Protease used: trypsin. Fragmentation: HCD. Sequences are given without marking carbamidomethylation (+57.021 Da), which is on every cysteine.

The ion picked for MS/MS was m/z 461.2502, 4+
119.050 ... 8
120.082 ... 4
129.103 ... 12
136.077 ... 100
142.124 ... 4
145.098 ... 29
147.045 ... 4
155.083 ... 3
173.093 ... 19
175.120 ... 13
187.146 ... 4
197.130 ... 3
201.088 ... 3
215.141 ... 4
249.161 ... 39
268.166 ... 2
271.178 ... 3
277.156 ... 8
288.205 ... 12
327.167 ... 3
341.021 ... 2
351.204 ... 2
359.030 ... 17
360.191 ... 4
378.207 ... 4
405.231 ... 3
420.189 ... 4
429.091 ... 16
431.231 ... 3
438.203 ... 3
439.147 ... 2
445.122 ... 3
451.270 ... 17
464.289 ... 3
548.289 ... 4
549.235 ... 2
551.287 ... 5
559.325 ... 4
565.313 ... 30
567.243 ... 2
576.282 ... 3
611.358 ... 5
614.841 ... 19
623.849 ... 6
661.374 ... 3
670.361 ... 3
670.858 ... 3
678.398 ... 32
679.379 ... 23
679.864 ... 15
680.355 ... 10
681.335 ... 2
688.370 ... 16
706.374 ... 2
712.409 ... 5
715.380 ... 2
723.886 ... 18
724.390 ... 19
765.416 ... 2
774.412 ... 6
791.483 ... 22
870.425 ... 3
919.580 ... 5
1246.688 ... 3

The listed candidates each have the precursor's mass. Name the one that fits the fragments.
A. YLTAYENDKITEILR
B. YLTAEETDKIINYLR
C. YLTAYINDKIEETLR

B; YLTAEETDKIINYLR. Per candidate, the matched b and y ions number 4 for A, 9 for B and 4 for C.

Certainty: near certain, 99%
Peak annotations: Imm-Y at 136.077; internal-TA-CO at 145.098; internal-TA-H2O at 155.083; internal-TA at 173.093; y1 at 175.120; internal-LT-CO at 187.146; internal-LT-H2O at 197.130; internal-AE at 201.088; internal-LT at 215.141; a2 at 249.161; y2-NH3 at 271.178; b2 at 277.156; y2 at 288.205; b3-H2O at 360.191; b3 at 378.207; b4-H2O at 431.231; y3 at 451.270; y4-NH3 at 548.289; y9-H2O^2+ at 559.325; y4 at 565.313; y10-H2O^2+ at 623.849; y5-NH3 at 661.374; y5 at 678.398; y11-H2O^2+ at 688.370; y12-H2O^2+ at 723.886; y12-H2O^2+ 13C at 724.390; y13-H2O^2+ at 774.412; y6 at 791.483; y7 at 919.580; y10-H2O at 1246.688